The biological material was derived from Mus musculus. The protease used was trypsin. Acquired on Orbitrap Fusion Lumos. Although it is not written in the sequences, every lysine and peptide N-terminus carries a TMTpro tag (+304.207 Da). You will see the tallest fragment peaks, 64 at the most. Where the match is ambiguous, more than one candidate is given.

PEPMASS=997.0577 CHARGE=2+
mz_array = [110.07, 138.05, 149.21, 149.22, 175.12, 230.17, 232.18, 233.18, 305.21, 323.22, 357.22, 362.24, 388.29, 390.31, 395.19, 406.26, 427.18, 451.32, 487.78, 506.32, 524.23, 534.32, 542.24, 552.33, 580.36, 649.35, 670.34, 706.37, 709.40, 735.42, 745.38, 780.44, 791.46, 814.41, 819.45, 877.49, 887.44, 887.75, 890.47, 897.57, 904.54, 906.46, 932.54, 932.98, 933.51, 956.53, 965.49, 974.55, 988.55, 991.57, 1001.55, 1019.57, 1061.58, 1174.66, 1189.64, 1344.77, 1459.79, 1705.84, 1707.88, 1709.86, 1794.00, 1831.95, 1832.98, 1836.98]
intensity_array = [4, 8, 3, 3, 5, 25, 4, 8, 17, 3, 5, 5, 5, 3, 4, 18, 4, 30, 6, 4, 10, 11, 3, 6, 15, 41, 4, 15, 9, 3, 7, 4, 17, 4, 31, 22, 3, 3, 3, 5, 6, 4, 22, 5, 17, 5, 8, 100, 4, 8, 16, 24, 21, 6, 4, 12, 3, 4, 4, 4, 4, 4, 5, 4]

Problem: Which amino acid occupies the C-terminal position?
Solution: It is lysine (K).

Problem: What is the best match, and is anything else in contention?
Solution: TQN(deam)GLLSPPAEEK [near certain]

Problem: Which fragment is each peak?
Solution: 451.32 (y1), 580.36 (y2), 709.40 (y3), 780.44 (y4), 877.49 (y5), 974.55 (y6), 487.78 (y6^2+), 1061.58 (y7), 1174.66 (y8), 1344.77 (y10), 1459.79 (y11), 406.26 (b1), 534.32 (b2), 649.35 (b3), 706.37 (b4), 819.45 (b5), 932.54 (b6), 1019.57 (b7), 956.53 (y6-H2O), 1001.55 (b7-H2O), 506.32 (a2), 791.46 (a5), 904.54 (a6), 991.57 (a7), 988.55 (parent-NH3^2+), 395.19 (internal PPAE), 427.18 (internal PAEE), 524.23 (internal PPAEE), 305.21 (tag ion)

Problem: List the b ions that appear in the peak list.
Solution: b1, b2, b3, b4, b5, b6 and b7.

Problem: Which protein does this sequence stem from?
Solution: Adenylate cyclase type 9 (Adcy9, P51830), residues 672 to 684.

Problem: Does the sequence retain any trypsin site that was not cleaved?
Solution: It has none.